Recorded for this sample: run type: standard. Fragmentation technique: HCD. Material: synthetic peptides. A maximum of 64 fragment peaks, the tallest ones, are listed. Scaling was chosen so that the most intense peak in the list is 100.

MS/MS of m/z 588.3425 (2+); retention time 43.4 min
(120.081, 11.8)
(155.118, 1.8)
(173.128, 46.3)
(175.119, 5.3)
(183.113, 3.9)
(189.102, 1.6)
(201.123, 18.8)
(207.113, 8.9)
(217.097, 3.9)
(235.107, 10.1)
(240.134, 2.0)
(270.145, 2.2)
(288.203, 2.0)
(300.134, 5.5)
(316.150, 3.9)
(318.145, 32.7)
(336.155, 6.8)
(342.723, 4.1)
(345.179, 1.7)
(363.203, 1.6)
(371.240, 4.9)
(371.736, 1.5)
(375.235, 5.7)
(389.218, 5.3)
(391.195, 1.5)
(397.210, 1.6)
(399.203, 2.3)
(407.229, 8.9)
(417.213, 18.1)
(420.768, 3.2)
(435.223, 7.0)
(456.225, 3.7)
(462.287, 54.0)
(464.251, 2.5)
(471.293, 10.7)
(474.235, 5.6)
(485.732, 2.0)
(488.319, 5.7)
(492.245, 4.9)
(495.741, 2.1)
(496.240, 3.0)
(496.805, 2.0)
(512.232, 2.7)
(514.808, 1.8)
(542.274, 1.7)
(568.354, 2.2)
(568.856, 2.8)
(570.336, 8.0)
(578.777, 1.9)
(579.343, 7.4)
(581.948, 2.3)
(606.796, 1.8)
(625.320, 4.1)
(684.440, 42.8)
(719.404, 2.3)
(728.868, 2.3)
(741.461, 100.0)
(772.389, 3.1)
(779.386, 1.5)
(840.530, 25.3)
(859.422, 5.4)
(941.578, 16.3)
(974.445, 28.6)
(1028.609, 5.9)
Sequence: FSTVGPVLSIR
Match confidence: 99%
PTMs: none
Theoretical neutral mass: 1174.6710 Da
Explained intensity: 80%
Backbone bonds with an ion: 9 of 10
Measured neutral mass: 1174.670 Da
Residues the ladder does not order: P6-V7
Fragment annotation:
y1	175.12
y2	288.20
y3	375.24
y4	488.32
y6	684.44
y6++	342.72
y7	741.46
y8	840.53
y8++	420.77
y9	941.58
y9++	471.29
y10	1028.61
y10++	514.81
b2	235.11
b3	336.16
b4	435.22
b5	492.25
y9-H2O++	462.29
b2-H2O	217.10
b3-H2O	318.15
b4-H2O	417.21
b5-H2O	474.24
a2	207.11
a4	407.23
a5	464.25
precursor-H2O++	579.34
int TV-CO	173.13
int TV-H2O	183.11
int TV	201.12
int STVG	345.18
imm. F	120.08